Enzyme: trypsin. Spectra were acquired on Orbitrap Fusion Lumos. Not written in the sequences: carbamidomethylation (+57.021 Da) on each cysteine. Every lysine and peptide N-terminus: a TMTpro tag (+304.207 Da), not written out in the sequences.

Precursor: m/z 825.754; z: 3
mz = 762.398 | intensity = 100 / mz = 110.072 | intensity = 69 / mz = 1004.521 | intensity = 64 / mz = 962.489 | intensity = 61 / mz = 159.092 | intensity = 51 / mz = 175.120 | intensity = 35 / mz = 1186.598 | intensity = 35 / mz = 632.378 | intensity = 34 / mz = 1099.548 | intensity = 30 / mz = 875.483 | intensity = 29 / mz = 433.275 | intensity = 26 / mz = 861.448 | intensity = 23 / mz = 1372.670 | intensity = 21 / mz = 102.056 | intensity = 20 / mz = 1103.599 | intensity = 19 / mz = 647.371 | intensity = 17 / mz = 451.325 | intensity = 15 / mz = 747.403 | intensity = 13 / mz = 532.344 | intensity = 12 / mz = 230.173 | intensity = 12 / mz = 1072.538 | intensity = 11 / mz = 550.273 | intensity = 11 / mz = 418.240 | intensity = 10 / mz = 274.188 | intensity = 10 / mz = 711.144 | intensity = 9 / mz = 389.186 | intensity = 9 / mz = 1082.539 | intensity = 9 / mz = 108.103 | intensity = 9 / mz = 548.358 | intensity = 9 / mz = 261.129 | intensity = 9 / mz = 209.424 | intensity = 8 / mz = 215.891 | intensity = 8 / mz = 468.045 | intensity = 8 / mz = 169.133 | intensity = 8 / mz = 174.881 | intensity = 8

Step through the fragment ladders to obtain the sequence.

At charge 3+, a precursor m/z of 825.754 gives a neutral mass of 2474.240 Da.

y series, read from the C-terminus, beginning at water plus a proton (19.018):
y1 175.120: +156.102 = R
y2 274.188: +99.068 = V
y4 418.240: +144.052 = a gap, perhaps G + S
y6 632.378: +214.138 = a gap, perhaps L/I + T
y7 747.403: +115.025 = D
y8 861.448: +114.045 = N
y9 962.489: +101.041 = T
y10 1099.548: +137.059 = H
y11 1186.598: +87.050 = S
y12 1372.670: +186.072 = W
Gap from the last y ion to MH+: 1102.58 = a gap that this step does not resolve

b ions in order from the N-terminus, measured from a proton (1.007):
b1 433.275: +432.268 = Q with the terminal +304.21
b2 532.344: +99.069 = V
b3 647.371: +115.027 = D
b4 762.398: +115.027 = D
b5 875.483: +113.085 = L/I
b6 1004.521: +129.038 = E
b7 1103.599: +99.078 = V

Putting the steps together: QVDDLEVWSHTND(214.138 Da)(144.052 Da)VR. This is not a full sequence. Read L as L or I.

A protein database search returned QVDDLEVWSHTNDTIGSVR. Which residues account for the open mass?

TI weighs 214.132, for the gap of 214.138.
GS weighs 144.053, for the gap of 144.052.
Peptide mass: 2474.236 Da (calculated).

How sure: firm
What each peak is: Imm-E 102.056 | Imm-H 110.072 | Imm-W 159.092 | y1 175.120 | y2 274.188 | y4 418.240 | b1 433.275 | b2 532.344 | y10++ 550.273 | y6 632.378 | b3 647.371 | y7 747.403 | b4 762.398 | y8 861.448 | b5 875.483 | y9 962.489 | b6 1004.521 | y10-NH3 1082.539 | y10 1099.548 | b7 1103.599 | y11 1186.598 | y12 1372.670